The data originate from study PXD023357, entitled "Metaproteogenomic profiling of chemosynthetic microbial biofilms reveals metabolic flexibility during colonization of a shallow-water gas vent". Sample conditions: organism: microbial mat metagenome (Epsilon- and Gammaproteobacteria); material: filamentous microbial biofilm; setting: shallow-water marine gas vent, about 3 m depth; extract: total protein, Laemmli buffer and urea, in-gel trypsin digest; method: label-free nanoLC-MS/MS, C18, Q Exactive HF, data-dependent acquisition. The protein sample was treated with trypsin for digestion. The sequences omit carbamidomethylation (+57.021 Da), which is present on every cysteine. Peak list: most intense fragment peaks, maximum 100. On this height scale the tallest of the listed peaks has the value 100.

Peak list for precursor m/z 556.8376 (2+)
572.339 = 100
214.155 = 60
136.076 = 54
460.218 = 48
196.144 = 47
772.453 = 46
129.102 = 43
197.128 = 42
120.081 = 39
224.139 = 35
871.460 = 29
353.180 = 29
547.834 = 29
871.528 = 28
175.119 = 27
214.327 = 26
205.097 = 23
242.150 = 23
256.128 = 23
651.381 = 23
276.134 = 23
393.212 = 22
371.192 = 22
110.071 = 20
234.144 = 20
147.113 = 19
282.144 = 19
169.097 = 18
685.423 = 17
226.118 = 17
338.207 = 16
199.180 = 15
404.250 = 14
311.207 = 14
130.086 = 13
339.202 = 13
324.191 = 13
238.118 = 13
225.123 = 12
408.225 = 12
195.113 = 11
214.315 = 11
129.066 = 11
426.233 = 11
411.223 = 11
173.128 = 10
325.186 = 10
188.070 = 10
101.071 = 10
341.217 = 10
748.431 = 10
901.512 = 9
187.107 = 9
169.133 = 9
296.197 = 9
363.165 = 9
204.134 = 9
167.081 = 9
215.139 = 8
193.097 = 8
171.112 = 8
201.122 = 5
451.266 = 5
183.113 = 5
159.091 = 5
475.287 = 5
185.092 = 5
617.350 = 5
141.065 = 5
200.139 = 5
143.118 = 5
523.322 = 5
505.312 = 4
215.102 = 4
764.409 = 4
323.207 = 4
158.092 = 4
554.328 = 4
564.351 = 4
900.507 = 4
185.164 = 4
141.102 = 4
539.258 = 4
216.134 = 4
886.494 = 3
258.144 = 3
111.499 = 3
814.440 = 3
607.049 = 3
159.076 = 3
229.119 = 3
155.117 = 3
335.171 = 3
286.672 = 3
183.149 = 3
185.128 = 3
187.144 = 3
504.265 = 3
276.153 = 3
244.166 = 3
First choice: QLVSLPAGLSK, 0.99
Modified residues: none | Chemical formula: C50H89N13O15 | Error: +0.5 ppm | Bond coverage: 8 of 10 | Order not fixed by the main ion series: Q1-L2, G8-L9
What each peak is: {"101.071": "a1", "129.102": "y1-H2O", "130.086": "y1-NH3", "147.113": "y1", "214.155": "a2", "216.134": "y2-H2O", "224.139": "b2-H2O", "225.123": "b2-NH3", "226.118": "PAG internal", "234.144": "y2", "242.150": "b2", "258.144": "GLS internal", "286.672": "y6^2+", "323.207": "b3-H2O", "324.191": "b3-NH3", "339.202": "LPAG internal", "341.217": "b3", "404.250": "y4", "411.223": "b4-NH3", "426.233": "PAGLS internal", "475.287": "y5", "523.322": "b5-H2O", "547.834": "precursor-H2O^2+", "554.328": "y6-H2O", "572.339": "y6", "685.423": "y7", "748.431": "b8-H2O", "772.453": "y8", "871.528": "y9"}